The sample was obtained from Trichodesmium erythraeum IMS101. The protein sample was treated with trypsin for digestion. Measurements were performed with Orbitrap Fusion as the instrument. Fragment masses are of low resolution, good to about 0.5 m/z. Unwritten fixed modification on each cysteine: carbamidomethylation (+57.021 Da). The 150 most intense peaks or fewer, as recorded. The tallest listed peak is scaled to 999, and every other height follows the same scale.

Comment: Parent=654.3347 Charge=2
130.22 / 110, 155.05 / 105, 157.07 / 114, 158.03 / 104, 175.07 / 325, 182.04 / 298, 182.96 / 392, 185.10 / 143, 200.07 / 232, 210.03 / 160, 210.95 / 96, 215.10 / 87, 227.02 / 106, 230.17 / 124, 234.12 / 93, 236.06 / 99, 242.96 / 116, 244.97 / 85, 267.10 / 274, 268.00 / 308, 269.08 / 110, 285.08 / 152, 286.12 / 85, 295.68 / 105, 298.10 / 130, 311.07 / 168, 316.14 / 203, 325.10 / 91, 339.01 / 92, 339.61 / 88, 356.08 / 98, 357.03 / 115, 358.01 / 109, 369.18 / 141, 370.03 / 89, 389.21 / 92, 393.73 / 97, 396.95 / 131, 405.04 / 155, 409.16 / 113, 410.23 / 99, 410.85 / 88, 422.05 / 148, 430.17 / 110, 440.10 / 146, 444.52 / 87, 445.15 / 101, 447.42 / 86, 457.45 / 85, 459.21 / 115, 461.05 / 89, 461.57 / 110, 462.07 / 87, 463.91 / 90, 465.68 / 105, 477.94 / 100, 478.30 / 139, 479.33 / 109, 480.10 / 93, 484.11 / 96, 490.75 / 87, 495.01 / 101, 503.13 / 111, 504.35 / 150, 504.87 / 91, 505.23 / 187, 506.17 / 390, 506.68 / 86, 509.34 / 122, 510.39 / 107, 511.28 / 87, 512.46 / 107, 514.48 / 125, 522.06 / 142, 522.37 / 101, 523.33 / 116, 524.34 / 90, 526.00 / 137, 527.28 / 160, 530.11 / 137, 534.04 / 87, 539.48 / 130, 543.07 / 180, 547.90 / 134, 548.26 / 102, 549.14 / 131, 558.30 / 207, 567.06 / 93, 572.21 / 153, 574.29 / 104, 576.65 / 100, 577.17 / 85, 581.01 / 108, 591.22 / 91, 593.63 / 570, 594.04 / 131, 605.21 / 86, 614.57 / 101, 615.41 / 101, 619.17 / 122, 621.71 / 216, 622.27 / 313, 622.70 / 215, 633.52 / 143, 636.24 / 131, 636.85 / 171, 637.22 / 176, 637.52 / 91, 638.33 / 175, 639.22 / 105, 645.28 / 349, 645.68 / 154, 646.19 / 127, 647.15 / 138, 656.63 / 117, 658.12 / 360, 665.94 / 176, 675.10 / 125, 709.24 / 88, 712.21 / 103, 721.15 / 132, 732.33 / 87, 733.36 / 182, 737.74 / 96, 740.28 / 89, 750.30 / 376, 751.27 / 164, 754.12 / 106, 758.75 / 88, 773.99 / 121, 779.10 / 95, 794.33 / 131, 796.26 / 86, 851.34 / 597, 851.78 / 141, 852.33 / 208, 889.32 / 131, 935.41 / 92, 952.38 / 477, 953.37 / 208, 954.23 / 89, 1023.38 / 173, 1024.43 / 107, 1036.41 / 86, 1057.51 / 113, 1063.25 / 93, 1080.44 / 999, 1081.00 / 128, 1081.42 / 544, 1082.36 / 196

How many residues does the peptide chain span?
Residues: 12.

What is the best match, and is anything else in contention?
QVGATTIMTTER
Reliability: 99%

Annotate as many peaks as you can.
- y1-H2O, 157.07
- y1, 175.07
- a2, 200.07
- b2-H2O, 210.03
- b3-H2O, 267.10
- b3-NH3, 268.00
- b3, 285.08
- b4, 356.08
- y3, 405.04
- b5-NH3, 440.10
- y4, 506.17
- b6, 558.30
- y5, 637.22
- prec-H2O++, 645.28
- y6, 750.30
- y6 isotope, 751.27
- y7, 851.34
- y8, 952.38
- y8 isotope, 953.37
- y9, 1023.38
- y9 isotope, 1024.43
- y10, 1080.44